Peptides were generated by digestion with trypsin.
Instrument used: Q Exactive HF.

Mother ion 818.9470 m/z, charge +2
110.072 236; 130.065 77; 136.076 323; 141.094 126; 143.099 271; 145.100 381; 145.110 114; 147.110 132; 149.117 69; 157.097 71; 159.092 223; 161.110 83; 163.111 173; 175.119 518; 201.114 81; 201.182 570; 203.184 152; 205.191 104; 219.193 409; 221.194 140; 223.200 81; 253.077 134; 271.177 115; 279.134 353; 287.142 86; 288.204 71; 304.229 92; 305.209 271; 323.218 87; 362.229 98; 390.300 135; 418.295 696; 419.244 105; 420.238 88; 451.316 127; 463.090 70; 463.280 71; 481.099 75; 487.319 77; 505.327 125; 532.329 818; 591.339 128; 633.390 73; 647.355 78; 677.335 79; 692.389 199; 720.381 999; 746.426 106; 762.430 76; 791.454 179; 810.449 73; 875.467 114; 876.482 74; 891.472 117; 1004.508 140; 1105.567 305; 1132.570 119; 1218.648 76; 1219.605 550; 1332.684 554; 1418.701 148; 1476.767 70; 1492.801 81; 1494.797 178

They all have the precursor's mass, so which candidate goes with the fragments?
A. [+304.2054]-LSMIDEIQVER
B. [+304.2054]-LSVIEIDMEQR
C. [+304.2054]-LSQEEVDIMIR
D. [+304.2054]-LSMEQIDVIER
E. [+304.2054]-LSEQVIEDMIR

The answer is C.

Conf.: 0.99
What each peak is:
| m/z | ion |
|---|---|
| 175.119 | y1 |
| 288.204 | y2 |
| 419.244 | y3 |
| 532.329 | y4 |
| 647.355 | y5 |
| 746.426 | y6 |
| 875.467 | y7 |
| 1004.508 | y8 |
| 1132.570 | y9 |
| 1219.605 | y10 |
| 418.295 | b1 |
| 505.327 | b2 |
| 633.390 | b3 |
| 762.430 | b4 |
| 891.472 | b5 |
| 1105.567 | b7 |
| 1218.648 | b8 |
| 271.177 | y2-NH3 |
| 487.319 | b2-H2O |
| 390.300 | a1 |